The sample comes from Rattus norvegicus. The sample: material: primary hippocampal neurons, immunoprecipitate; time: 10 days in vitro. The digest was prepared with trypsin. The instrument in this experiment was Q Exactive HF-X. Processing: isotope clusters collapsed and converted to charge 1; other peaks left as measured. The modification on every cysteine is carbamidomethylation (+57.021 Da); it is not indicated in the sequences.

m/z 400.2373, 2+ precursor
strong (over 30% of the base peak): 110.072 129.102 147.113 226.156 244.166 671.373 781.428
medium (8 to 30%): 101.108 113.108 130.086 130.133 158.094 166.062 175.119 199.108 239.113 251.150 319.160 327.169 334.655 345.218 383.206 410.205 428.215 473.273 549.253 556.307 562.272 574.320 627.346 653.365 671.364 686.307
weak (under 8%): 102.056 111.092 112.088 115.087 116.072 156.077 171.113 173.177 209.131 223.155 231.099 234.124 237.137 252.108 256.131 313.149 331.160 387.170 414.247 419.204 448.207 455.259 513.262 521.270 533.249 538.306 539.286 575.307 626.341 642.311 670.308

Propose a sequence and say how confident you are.
KPTGATPK
Match probability: 0.99

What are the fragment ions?
101.11 (a1), 129.10 (y1-18), 130.09 (y1-17), 147.11 (y1), 209.13 (b2-17), 226.16 (b2), 237.14 (y5^2+), 244.17 (y2), 256.13 (int PTG), 327.17 (int PTGA), 331.16 (int TGAT), 345.22 (y3), 428.22 (int PTGAT), 455.26 (b5), 473.27 (y5), 538.31 (b6-18), 539.29 (b6-17), 556.31 (b6), 574.32 (y6), 653.37 (b7), 671.37 (y7)

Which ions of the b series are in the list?
b2, b5, b6 and b7.

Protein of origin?
Histone H1.5 (H1-5, D3ZBN0), residues 129 to 136.

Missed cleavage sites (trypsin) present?
The peptide contains none.

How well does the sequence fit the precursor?
Calculated m/z 400.2373 implies an error of +0.1 ppm.